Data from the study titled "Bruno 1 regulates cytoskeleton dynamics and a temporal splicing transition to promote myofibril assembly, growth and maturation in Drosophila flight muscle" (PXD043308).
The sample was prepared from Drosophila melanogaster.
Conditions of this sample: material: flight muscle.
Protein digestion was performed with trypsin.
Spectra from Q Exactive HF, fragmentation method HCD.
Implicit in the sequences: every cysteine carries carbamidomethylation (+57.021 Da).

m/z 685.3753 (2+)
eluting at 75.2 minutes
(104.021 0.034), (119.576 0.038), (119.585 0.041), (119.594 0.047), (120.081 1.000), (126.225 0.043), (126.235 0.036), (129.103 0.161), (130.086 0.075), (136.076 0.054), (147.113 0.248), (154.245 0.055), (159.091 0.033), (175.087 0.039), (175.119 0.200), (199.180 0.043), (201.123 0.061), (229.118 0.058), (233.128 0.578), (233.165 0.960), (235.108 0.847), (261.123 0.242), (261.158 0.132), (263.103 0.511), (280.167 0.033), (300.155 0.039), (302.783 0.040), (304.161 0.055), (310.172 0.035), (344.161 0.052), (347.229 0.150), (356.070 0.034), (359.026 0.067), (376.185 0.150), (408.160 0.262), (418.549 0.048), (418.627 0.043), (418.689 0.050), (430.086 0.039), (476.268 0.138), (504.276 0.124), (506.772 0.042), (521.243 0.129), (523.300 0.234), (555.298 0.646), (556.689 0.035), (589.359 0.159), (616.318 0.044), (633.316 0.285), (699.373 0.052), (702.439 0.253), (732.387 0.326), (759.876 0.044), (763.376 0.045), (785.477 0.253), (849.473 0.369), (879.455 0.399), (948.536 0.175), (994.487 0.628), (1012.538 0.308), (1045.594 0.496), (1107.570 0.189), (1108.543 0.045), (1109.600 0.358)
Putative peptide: FIPYM[Oxidation]ILESLK
Probability: 0.99
PTMs: oxidation on M5
Chemical formula: C66H104N12O17S
Calculated monoisotopic mass: 1368.7363 Da
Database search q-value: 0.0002
Taxon: Drosophila melanogaster
Residues whose order the peaks leave open: F1-I2, S9-L10
Labelled peaks:
147.11 y1
347.23 y3
476.27 y4
589.36 y5
702.44 y6
849.47 y7
1012.54 y8
506.77 y8++
1109.60 y9
555.30 y9++
261.16 b2
129.10 y1-H2O
130.09 y1-NH3
785.48 y7-CH4SO
948.54 y8-CH4SO
1045.59 y9-CH4SO
523.30 y9-CH4SO++
763.38 b6-H2O
233.17 a2
408.16 internal-PYM[Oxidation]
521.24 internal-IPYM[Oxidation]
120.08 imm F
136.08 imm Y
Apparently also in the isolation window: DFIDFVETVER, 2+, precursor 685.34. Ions: y1 175.12, b2 263.10, y2 304.16, b3 376.19, y4 504.28, y5 633.32, y6 732.39, y7 879.46, y8 994.49, y9 1107.57